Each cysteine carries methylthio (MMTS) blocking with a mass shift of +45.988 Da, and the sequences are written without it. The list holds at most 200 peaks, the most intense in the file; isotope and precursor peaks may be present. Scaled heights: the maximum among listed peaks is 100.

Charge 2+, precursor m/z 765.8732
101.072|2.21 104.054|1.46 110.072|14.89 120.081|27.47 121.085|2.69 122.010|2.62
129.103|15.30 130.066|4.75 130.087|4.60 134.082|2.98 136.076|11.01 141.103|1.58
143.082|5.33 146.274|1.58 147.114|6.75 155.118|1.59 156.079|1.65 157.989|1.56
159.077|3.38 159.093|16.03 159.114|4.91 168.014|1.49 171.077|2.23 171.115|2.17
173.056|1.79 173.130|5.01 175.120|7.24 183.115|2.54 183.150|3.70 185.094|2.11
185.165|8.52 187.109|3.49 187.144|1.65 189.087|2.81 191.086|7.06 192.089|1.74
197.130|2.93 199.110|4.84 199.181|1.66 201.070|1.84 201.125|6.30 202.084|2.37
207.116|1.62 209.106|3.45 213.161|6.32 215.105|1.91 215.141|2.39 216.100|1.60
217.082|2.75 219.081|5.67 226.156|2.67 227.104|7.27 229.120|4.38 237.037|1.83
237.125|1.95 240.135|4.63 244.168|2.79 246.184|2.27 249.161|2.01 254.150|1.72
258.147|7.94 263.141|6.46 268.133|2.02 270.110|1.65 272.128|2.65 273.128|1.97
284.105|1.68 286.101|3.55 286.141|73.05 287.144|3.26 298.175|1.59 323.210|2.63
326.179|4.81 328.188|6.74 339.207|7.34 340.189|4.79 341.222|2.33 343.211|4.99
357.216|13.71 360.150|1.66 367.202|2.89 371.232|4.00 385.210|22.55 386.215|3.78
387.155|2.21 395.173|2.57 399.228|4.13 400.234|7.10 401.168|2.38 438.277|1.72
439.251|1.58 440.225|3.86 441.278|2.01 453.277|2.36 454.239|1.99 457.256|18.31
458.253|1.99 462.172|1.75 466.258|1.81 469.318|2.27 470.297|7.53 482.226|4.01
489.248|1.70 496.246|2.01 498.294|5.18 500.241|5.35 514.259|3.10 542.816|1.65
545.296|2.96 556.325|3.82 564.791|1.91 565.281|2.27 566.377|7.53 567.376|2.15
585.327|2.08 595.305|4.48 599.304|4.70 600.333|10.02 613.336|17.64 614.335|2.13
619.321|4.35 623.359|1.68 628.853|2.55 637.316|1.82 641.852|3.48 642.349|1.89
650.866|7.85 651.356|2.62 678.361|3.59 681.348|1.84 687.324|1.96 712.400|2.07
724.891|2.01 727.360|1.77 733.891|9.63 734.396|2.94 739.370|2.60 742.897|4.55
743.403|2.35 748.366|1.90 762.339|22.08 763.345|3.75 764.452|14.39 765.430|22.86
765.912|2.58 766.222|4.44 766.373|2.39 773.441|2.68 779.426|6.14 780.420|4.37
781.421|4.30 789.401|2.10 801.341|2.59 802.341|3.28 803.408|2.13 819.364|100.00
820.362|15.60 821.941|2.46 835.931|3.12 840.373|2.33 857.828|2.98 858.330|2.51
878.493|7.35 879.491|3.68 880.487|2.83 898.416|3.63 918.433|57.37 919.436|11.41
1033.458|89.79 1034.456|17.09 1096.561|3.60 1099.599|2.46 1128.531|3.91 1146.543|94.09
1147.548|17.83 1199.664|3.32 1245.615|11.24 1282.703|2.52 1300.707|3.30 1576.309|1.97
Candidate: GDLVLDVGCGVGGPAR - 0.99
PTMs: only the fixed ones | Chemical formula: C63H107N19O21S2 | Calculated mass: 1529.7330 Da | Intensity explained: 55% | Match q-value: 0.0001 | Protein match: Sterol 24-C-methyltransferase ERG6 (ERG6, P25087) | Location: 120-135 | Protein's organism: Saccharomyces cerevisiae
Peak labels: y1+ = 175.120, y3+ = 343.211, y4+ = 400.234, y5+ = 457.256, y6+ = 556.325, y8+ = 762.339, y9+ = 819.364, y10+ = 918.433, y11+ = 1033.458, y12+ = 1146.543, y13+ = 1245.615, b2+ = 173.056, b3+ = 286.141, b4+ = 385.210, b5+ = 498.294, b7+ = 712.400, y5-NH3+ = 440.225, y9-NH3+ = 802.341, y12-H2O+ = 1128.531, b3-H2O+ = 268.133, b4-H2O+ = 367.202, b6-H2O+ = 595.305, a3+ = 258.147, a4+ = 357.216, a5+ = 470.297, int(LV-CO) = 185.165, int(DV-CO) = 187.109, int(DL-CO) = 201.125, int(LV) = 213.161, int(DV) = 215.105, int(DL) = 229.120, int(DVG) = 272.128, int(DLV) = 328.188, b3+ isotope = 287.144, b4+ isotope = 386.215, y8+ isotope = 763.345, y9+ isotope = 820.362, y10+ isotope = 919.436, y11+ isotope = 1034.456, y12+ isotope = 1147.548

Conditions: Origin (species): Saccharomyces cerevisiae. Sample conditions: material: mitochondria; method: Orbitrap Exploris 480, DDA positive mode. Digestion enzyme: trypsin.